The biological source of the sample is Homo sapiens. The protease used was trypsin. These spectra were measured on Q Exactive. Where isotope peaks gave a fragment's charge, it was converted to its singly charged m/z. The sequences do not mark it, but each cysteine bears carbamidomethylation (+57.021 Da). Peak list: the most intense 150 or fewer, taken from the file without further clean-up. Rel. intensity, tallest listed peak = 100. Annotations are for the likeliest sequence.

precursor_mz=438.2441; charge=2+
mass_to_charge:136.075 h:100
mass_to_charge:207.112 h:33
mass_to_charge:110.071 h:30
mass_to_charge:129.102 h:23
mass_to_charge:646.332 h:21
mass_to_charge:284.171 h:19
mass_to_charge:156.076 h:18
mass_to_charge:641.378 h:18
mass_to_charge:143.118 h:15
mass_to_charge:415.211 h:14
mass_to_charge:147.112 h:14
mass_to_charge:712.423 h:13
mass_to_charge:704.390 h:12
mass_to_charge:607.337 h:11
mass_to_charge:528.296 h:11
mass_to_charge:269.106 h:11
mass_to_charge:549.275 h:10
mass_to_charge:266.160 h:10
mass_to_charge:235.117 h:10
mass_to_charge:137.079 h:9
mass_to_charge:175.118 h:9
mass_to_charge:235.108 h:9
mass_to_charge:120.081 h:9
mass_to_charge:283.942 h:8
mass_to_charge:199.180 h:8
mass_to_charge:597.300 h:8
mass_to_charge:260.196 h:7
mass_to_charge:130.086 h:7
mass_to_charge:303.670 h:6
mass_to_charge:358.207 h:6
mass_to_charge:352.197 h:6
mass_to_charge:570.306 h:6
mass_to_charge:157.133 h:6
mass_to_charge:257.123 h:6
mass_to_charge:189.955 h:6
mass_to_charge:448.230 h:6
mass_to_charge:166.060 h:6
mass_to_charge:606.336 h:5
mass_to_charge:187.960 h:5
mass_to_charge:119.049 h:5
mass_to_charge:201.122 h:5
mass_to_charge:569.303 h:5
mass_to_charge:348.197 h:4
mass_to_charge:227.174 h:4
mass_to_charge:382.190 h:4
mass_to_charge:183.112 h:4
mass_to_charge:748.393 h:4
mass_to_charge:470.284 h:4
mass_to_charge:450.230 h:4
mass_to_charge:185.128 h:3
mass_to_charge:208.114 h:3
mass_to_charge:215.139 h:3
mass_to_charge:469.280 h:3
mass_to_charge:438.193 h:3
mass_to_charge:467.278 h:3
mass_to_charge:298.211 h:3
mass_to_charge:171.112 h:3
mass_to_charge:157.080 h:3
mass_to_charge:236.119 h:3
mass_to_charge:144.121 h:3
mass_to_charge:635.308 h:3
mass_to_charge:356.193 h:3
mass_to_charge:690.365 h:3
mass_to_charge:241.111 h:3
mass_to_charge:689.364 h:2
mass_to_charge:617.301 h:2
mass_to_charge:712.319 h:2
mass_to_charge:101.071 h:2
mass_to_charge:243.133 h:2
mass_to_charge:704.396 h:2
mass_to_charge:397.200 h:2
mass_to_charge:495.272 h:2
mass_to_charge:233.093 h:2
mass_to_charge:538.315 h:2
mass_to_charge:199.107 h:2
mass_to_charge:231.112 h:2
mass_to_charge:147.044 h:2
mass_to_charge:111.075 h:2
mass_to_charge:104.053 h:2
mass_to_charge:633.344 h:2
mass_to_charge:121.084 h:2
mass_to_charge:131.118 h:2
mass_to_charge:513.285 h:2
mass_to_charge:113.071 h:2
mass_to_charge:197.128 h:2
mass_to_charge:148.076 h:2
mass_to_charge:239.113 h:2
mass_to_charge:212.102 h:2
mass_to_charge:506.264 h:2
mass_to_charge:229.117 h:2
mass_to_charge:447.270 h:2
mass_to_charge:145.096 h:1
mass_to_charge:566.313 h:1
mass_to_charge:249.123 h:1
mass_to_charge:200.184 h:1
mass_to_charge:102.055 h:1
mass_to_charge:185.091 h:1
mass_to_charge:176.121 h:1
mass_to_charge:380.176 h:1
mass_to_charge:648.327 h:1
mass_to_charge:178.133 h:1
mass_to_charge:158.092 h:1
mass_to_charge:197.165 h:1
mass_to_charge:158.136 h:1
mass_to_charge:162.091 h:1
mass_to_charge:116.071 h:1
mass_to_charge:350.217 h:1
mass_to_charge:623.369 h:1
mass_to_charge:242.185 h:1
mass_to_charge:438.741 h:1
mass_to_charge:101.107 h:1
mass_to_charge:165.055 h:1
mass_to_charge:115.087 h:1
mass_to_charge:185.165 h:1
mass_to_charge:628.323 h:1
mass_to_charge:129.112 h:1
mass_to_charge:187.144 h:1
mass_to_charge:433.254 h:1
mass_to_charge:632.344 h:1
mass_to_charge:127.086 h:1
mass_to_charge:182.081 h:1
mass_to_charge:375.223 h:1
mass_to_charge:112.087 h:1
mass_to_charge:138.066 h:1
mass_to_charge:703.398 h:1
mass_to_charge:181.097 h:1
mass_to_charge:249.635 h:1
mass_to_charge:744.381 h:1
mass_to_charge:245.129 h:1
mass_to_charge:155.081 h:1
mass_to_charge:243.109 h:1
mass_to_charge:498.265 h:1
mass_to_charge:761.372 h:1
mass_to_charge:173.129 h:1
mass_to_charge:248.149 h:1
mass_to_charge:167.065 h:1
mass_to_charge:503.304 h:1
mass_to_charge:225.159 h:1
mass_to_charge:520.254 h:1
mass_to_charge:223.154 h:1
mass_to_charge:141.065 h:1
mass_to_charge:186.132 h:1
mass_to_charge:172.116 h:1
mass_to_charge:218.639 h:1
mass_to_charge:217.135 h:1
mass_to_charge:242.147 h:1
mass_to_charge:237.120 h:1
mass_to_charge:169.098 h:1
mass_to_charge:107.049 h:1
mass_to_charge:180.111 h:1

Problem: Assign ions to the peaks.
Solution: 136.075 -> imm(Y), 207.112 -> a2, 110.071 -> imm(H), 129.102 -> y1-H2O, 284.171 -> y2, 641.378 -> y5, 415.211 -> y3, 147.112 -> y1, 712.423 -> y6, 528.296 -> y4, 269.106 -> MH internal, 266.160 -> y2-H2O, 137.079 -> imm(Y)+i, 235.108 -> b2, 199.180 -> LI-CO internal, 130.086 -> y1-NH3, 157.133 -> AL-CO internal, 227.174 -> LI internal, 382.190 -> IMH internal, 185.128 -> AL internal, 208.114 -> a2+i, 298.211 -> ALI internal, 241.111 -> MH-CO internal, 397.200 -> y3-H2O, 495.272 -> LIMH internal, 111.075 -> imm(H)+i, 104.053 -> imm(M), 200.184 -> LI-CO internal+i, 158.136 -> AL-CO internal+i, 101.107 -> imm(K), 245.129 -> IM internal, 186.132 -> AL internal+i, 217.135 -> IM-CO internal

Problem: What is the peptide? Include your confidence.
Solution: YALIMHK
P(correct): 0.99